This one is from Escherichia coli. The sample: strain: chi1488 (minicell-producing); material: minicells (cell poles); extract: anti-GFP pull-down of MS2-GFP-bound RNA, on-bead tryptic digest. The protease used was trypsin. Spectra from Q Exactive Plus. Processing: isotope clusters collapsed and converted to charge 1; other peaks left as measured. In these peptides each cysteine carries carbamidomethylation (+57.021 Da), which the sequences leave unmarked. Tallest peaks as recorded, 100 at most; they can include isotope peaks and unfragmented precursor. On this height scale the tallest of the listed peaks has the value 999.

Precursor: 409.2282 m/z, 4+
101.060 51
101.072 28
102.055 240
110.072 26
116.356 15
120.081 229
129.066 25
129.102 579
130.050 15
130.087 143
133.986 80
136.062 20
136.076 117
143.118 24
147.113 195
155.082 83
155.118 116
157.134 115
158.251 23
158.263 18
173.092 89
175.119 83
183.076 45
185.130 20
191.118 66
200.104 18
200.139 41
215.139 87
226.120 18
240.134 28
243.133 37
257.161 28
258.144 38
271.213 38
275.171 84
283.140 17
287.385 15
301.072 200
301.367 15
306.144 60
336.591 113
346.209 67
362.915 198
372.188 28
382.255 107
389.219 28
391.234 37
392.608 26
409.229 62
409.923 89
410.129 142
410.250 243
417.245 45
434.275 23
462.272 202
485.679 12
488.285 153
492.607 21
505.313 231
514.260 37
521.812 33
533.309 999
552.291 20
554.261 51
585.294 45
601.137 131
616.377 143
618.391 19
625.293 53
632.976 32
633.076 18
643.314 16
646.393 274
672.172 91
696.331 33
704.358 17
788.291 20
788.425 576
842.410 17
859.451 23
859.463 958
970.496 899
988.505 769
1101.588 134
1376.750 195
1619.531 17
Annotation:
  147.113 y1 +K
  275.171 y2 +Q
  346.209 y3 +A
  417.245 y4 +A
  488.285 y5 +A
  616.377 y6 +K
  788.425 y8 +GD
  859.463 y9 +A
  988.505 y10 +E
  1101.588 y11 +I
  391.234 b3 +KVY
  462.272 b4 +A
  533.309 b5 +A
  646.393 b6 +I
  129.102 y1-18
  130.087 y1-17
  257.161 y2-18
  258.144 y2-17
  970.496 y10-18
  434.275 a4
  505.313 a5
  409.229 prec^4
  129.066 internal AG
  157.134 internal AI-28
  185.130 internal AI
  200.104 internal AQ
  200.139 internal KA
  215.139 internal IE-28
  243.133 internal IE
  306.144 internal YAA
  372.188 internal AGDK
  101.072 immonium Q
  102.055 immonium E
  136.076 immonium Y
Leading candidate: KVYAAIEAGDKAAAQK
Match probability: 0.99
PTMs: none; Calculated monoisotopic mass: 1632.8835 Da; Intensity explained: 70%; Taxon: Escherichia coli